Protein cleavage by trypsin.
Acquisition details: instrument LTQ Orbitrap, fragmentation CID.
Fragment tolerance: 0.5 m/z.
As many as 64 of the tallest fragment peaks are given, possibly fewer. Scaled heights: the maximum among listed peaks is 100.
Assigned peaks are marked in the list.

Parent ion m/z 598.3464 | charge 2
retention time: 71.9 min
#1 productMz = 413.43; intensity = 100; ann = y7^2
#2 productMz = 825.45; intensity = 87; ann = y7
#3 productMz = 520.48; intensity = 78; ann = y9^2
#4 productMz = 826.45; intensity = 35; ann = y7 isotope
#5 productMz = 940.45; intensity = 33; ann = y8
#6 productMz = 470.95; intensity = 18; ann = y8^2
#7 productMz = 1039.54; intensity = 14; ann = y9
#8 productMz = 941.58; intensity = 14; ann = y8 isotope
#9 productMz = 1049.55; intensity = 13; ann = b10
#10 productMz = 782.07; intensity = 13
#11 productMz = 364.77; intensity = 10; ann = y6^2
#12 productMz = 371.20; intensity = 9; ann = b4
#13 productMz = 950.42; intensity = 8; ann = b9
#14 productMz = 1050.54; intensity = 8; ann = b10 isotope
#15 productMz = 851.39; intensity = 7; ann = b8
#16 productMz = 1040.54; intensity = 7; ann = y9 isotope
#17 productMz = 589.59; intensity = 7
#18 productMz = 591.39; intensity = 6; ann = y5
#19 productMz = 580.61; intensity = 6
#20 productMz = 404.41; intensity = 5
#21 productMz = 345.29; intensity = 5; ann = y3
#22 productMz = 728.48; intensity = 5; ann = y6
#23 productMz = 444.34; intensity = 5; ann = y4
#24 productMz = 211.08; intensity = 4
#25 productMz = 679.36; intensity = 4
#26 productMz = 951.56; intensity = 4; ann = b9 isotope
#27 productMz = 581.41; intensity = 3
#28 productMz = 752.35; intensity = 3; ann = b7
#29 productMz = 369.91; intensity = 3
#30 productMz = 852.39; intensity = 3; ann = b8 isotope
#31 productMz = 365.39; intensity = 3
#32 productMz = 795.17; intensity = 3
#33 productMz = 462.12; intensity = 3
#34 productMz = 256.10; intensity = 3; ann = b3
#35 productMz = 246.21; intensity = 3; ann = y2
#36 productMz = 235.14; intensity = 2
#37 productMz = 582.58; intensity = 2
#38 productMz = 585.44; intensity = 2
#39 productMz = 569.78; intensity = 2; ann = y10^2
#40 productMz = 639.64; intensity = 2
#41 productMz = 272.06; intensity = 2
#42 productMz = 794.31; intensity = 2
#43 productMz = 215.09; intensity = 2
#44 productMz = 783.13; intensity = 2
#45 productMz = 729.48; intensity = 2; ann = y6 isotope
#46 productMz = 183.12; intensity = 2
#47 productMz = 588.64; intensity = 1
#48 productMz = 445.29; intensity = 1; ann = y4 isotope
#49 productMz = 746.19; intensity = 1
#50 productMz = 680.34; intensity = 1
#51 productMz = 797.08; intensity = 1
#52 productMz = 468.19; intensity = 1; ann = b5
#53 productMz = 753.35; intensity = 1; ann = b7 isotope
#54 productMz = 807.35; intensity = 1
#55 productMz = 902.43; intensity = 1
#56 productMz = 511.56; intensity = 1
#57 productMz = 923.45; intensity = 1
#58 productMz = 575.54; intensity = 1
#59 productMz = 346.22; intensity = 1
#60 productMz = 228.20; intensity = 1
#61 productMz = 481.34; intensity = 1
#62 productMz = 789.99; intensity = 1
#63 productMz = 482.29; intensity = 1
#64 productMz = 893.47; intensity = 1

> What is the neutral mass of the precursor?
1194.678 Da, the result of (m/z minus 1.00728) times 2.

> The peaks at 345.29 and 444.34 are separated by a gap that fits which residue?
The spacing of 99.05 matches valine (V), whose residue mass is 99.07.

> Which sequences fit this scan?
- GVVDPHFVVVK - 99%